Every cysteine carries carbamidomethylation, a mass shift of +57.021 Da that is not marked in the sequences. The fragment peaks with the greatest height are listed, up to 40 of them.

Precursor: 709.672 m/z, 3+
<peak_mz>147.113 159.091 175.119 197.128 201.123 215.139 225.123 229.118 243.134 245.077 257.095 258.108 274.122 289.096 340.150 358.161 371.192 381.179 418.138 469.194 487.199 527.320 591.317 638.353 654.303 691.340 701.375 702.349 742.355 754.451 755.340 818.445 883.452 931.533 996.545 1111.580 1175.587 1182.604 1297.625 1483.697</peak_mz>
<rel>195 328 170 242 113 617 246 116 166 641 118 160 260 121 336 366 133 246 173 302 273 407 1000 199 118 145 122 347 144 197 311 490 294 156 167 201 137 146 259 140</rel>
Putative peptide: LCQELWDADIKTEQSYK
Confidence: confident
Alternative assignments: nothing close
PTMs: only the fixed ones; Calculated mass: 2125.9990 Da; Backbone bonds with an ion: 9 of 16; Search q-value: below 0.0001; From protein: histidine--tRNA ligase (DPMN_108081, A0A9D4K8E4); Residues: 434-450; Organism: Dreissena polymorpha; Order not shown by the fragments: L1-C2, Q3-L5, K11-T12, E13-Y16
Matched peaks: 159.091 [imm(W)], 883.452 [y_7], 274.122 [b_2], 1297.625 [y_11], 1111.580 [y_9], 147.113 [y_1], 418.138 [internal CQE], 996.545 [y_8], 1182.604 [y_10], 742.355 [y_12²⁺], 1483.697 [y_12], 371.192 [internal QEL], 654.303 [y_5]

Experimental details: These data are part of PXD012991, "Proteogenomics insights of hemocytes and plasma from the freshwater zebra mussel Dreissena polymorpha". Sample from Dreissena polymorpha. Protein cleavage by trypsin. Acquisition instrument: Q Exactive.